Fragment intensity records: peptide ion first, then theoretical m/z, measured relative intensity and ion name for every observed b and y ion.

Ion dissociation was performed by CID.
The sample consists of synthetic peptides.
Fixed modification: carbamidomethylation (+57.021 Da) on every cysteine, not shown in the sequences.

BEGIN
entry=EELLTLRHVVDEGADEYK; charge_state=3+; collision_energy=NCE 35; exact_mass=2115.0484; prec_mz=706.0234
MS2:
[259.0925]=60 (b2)
[277.6265]=10 (y4^2)
[310.1761]=300 (y2)
[313.1450]=10 (y5^2)
[372.1765]=70 (b3)
[428.2504]=20 (b7^2)
[439.2187]=140 (y3)
[485.2606]=60 (b4)
[496.7798]=150 (b8^2)
[513.2247]=30 (y9^2)
[546.3140]=390 (b9^2)
[554.2457]=50 (y4)
[562.7590]=30 (y10^2)
[595.8482]=170 (b10^2)
[625.2828]=90 (y5)
[631.2884]=150 (y11^2)
[653.3617]=320 (b11^2)
[682.3043]=320 (y6)
[699.3923]=30 (b6)
[709.3389]=60 (y12^2)
[717.8830]=110 (b12^2)
[746.3937]=40 (b13^2)
[765.8810]=210 (y13^2)
[781.9123]=100 (b14^2)
[811.3469]=310 (y7)
[816.4048]=1000 (y14^2)
[839.4258]=340 (b15^2)
[855.4935]=110 (b7)
[872.9468]=600 (y15^2)
[903.9471]=800 (b16^2)
[926.3738]=530 (y8)
[929.4889]=710 (y16^2)
[985.4787]=190 (b17^2)
[992.5524]=130 (b8)
[994.0102]=70 (y17^2)
[1025.4421]=650 (y9)
[1091.6207]=30 (b9)
[1124.5106]=60 (y10)
[1190.6892]=20 (b10)
[1261.5696]=30 (y11)
[1305.7162]=10 (b11)
END

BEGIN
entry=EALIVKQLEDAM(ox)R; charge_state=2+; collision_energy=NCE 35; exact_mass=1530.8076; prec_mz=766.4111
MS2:
[314.1711]=280 (b3)
[322.1544]=20 (y2)
[375.6762]=10 (y6^2)
[393.1915]=460 (y3)
[427.2551]=230 (b4)
[503.7529]=120 (y8^2)
[508.2184]=440 (y4)
[526.3235]=200 (b5)
[553.2872]=120 (y9^2)
[609.8292]=230 (y10^2)
[637.2610]=280 (y5)
[654.4185]=40 (b6)
[666.3712]=150 (y11^2)
[701.8898]=140 (y12^2)
[750.3451]=490 (y6)
[782.4771]=130 (b7)
[878.4036]=740 (y7)
[895.5612]=140 (b8)
[1006.4986]=1000 (y8)
[1024.6038]=230 (b9)
[1105.5670]=720 (y9)
[1139.6306]=520 (b10)
[1210.6677]=30 (b11)
[1218.6511]=100 (y10)
[1357.7031]=30 (b12)
END

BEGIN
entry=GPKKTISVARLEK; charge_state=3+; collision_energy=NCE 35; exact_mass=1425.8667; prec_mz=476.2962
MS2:
[147.1128]=80 (y1)
[155.0815]=30 (b2)
[276.1554]=10 (y2)
[283.1765]=80 (b3)
[313.2052]=90 (b6^2)
[356.7213]=20 (b7^2)
[358.2267]=40 (y6^2)
[389.2395]=40 (y3)
[401.7427]=80 (y7^2)
[406.2554]=50 (b8^2)
[411.2714]=60 (b4)
[441.7740]=50 (b9^2)
[458.2847]=210 (y8^2)
[508.8086]=190 (y9^2)
[512.3191]=30 (b5)
[519.8246]=70 (b10^2)
[545.3406]=40 (y4)
[572.8561]=350 (y10^2)
[576.3666]=70 (b11^2)
[616.3777]=240 (y5)
[625.4032]=70 (b6)
[636.9036]=160 (y11^2)
[640.8879]=1000 (b12^2)
[685.4299]=10 (y12^2)
[712.4352]=20 (b7)
[715.4461]=80 (y6)
[802.4781]=120 (y7)
[1016.6099]=20 (y9)
END

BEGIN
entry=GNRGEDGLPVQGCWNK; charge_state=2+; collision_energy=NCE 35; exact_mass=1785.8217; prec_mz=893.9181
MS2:
[328.1728]=20 (b3)
[385.1942]=10 (b4)
[447.2350]=40 (y3)
[448.7147]=10 (b9^2)
[514.2368]=100 (b5)
[607.2657]=40 (y4)
[629.2638]=1000 (b6)
[664.2872]=190 (y5)
[686.2852]=60 (b7)
[730.3354]=10 (y13^2)
[763.8439]=20 (b14^2)
[792.3458]=110 (y6)
[799.3693]=800 (b8)
[808.3859]=50 (y14^2)
[820.8654]=40 (b15^2)
[865.4073]=30 (y15^2)
[988.4669]=740 (y8)
[995.4905]=240 (b10)
[1101.5510]=20 (y9)
[1123.5491]=280 (b11)
[1158.5724]=910 (y10)
[1180.5706]=60 (b12)
[1273.5994]=70 (y11)
[1340.6012]=70 (b13)
[1459.6635]=40 (y13)
[1526.6805]=60 (b14)
[1640.7234]=30 (b15)
END

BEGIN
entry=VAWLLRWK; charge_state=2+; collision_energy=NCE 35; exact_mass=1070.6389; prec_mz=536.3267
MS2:
[171.1128]=30 (b2)
[333.1921]=70 (y2)
[357.1921]=160 (b3)
[358.2343]=30 (y5^2)
[451.2740]=1000 (y6^2)
[463.2740]=30 (b7^2)
[470.2762]=80 (b4)
[486.7925]=380 (y7^2)
[489.2932]=140 (y3)
[583.3602]=20 (b5)
[602.3773]=370 (y4)
[715.4614]=310 (y5)
[739.4614]=130 (b6)
[901.5406]=210 (y6)
[925.5406]=90 (b7)
[972.5778]=20 (y7)
END

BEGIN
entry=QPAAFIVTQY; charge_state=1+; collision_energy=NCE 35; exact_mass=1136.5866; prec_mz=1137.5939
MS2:
[411.1874]=27 (y3)
[510.2558]=40 (y4)
[515.2612]=67 (b5)
[623.3399]=67 (y5)
[628.3453]=320 (b6)
[727.4138]=507 (b7)
[770.4083]=53 (y6)
[828.4614]=280 (b8)
[841.4454]=40 (y7)
[912.4825]=53 (y8)
[956.5200]=1000 (b9)
[1009.5353]=40 (y9)
END

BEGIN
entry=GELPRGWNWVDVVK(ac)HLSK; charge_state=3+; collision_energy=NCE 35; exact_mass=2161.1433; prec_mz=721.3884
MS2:
[234.1448]=40 (y2)
[242.6475]=20 (y4^2)
[300.1554]=40 (b3)
[327.7003]=20 (y5^2)
[347.2289]=90 (y3)
[377.2345]=40 (y6^2)
[397.2082]=20 (b4)
[426.7687]=60 (y7^2)
[455.7301]=50 (b8^2)
[484.2878]=260 (y4)
[533.8164]=120 (y9^2)
[548.7698]=300 (b9^2)
[553.3093]=60 (b5)
[598.3040]=150 (b10^2)
[610.3307]=30 (b6)
[626.8561]=120 (y10^2)
[654.3933]=370 (y5)
[655.8174]=250 (b11^2)
[683.8775]=80 (y11^2)
[705.3517]=240 (b12^2)
[753.4617]=410 (y6)
[754.8859]=130 (b13^2)
[776.9172]=30 (y12^2)
[796.4100]=90 (b7)
[805.4279]=30 (y13^2)
[839.9387]=90 (b14^2)
[852.5302]=200 (y7)
[883.4785]=50 (y14^2)
[908.4681]=180 (b15^2)
[910.4530]=230 (b8)
[932.0048]=230 (y15^2)
[965.0101]=450 (b16^2)
[967.5571]=1000 (y8)
[988.5469]=70 (y16^2)
[1008.5261]=310 (b17^2)
[1053.0681]=30 (y17^2)
[1066.6255]=230 (y9)
[1096.5323]=180 (b9)
[1195.6007]=90 (b10)
[1252.7048]=20 (y10)
[1310.6277]=70 (b11)
[1409.6960]=30 (b12)
END

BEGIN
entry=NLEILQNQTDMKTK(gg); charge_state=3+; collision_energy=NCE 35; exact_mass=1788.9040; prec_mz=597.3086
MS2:
[228.1343]=100 (b2)
[261.1557]=20 (y1)
[357.1768]=80 (b3)
[362.2034]=20 (y2)
[419.2104]=20 (y6^2)
[470.2609]=80 (b4)
[483.2397]=20 (y7^2)
[490.2984]=30 (y3)
[540.2611]=100 (y8^2)
[583.3450]=40 (b5)
[604.2904]=30 (y9^2)
[621.3389]=50 (y4)
[660.8325]=260 (y10^2)
[711.4036]=30 (b6)
[717.3745]=330 (y11^2)
[736.3658]=80 (y5)
[765.3851]=20 (b13^2)
[781.8958]=1000 (y12^2)
[825.4465]=10 (b7)
[837.4135]=70 (y6)
[838.4378]=80 (y13^2)
END

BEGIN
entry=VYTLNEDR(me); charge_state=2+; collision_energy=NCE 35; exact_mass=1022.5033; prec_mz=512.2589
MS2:
[189.1346]=40 (y1)
[263.1390]=260 (b2)
[304.1616]=60 (y2)
[364.1867]=130 (b3)
[381.1931]=80 (y6^2)
[433.2041]=70 (y3)
[462.7247]=80 (y7^2)
[477.2708]=60 (b4)
[547.2471]=300 (y4)
[591.3137]=30 (b5)
[660.3311]=200 (y5)
[720.3563]=10 (b6)
[761.3788]=1000 (y6)
[835.3832]=30 (b7)
[924.4421]=30 (y7)
END

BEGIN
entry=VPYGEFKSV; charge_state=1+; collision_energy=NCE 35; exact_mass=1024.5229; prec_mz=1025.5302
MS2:
[333.2133]=20 (y3)
[360.1918]=20 (b3)
[417.2133]=20 (b4)
[480.2816]=70 (y4)
[546.2559]=230 (b5)
[609.3243]=10 (y5)
[666.3457]=170 (y6)
[693.3243]=440 (b6)
[821.4192]=1000 (b7)
[829.4091]=100 (y7)
[908.4512]=270 (b8)
[926.4618]=270 (y8)
END